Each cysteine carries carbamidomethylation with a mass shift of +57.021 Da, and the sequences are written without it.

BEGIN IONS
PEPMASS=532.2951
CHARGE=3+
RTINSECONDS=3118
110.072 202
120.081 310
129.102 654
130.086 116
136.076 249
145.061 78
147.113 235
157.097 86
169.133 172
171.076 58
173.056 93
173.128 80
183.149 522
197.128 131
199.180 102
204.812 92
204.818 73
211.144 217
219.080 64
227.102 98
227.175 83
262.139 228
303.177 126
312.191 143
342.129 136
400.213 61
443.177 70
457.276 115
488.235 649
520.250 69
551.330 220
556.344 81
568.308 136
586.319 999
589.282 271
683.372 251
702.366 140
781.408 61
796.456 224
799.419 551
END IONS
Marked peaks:
- 147.11: y1+ +K
- 262.14: y2+ +D
- 488.24: y4+ +PE
- 589.28: y5+ +T
- 702.37: y6+ +L
- 799.42: y7+ +P
- 400.21: y7++
- 457.28: b5+
- 586.32: b6+ +E
- 683.37: b7+ +P
- 796.46: b8+ +I
- 129.10: y1-H2O+
- 130.09: y1-NH3+
- 781.41: y7-H2O+
- 568.31: b6-H2O+
- 157.10: internal GV
- 183.15: internal PI-CO
- 211.14: internal PI
- 227.10: internal EP
- 312.19: internal PLT
- 342.13: internal PED
- 443.18: internal TPED
Leading candidate: KGVTAEPIPLTPEDK (0.99)
Molecular formula: C71H119N17O24; Calculated mass: 1593.8614 Da; Explained intensity: 72%; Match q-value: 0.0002; Neutral mass: 1593.863 Da; Residues whose order the peaks leave open: K1-A5, P12-E13

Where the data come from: Proteolysis: trypsin. Note that the instrument was Q Exactive.